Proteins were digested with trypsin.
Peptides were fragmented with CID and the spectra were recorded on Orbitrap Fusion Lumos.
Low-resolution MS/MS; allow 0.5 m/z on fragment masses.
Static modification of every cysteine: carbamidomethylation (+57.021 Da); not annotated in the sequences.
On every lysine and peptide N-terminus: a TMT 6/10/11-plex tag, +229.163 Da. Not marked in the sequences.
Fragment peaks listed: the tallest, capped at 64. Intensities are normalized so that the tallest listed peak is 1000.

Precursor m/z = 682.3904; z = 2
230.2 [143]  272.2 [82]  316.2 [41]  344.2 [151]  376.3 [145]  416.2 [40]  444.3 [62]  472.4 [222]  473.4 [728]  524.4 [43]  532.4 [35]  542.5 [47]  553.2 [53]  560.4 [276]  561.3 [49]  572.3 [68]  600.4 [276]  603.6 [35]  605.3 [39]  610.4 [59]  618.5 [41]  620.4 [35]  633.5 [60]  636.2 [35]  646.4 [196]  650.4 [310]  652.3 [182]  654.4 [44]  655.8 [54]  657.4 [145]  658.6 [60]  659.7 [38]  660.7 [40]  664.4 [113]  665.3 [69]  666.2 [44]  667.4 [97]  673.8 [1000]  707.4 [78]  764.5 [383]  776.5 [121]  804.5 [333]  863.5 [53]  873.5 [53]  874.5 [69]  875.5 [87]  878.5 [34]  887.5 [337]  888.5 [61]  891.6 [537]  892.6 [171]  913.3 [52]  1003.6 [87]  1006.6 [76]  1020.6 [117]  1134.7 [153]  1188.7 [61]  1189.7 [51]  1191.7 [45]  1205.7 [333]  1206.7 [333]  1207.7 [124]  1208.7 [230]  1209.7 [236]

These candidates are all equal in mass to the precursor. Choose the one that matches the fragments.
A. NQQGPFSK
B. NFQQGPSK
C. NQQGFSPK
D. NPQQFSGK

C, that is, NQQGFSPK. Looking at matched b and y ions, we get 10 for A, 6 for B, 12 for C and 4 for D.

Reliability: 0.99
Assignments:
316.2: a1
344.2: b1
376.3: y1
444.3: a2
472.4: b2
473.4: y2
542.5: y3-H2O
560.4: y3
561.3: y3 iso1
572.3: a3
600.4: b3
657.4: b4
658.6: b4 iso1
673.8: parent-H2O 2+
707.4: y4
764.5: y5
776.5: a5
804.5: b5
863.5: a6
873.5: b6-H2O
875.5: y6-NH3
891.6: b6
892.6: y6
1003.6: y7-NH3
1020.6: y7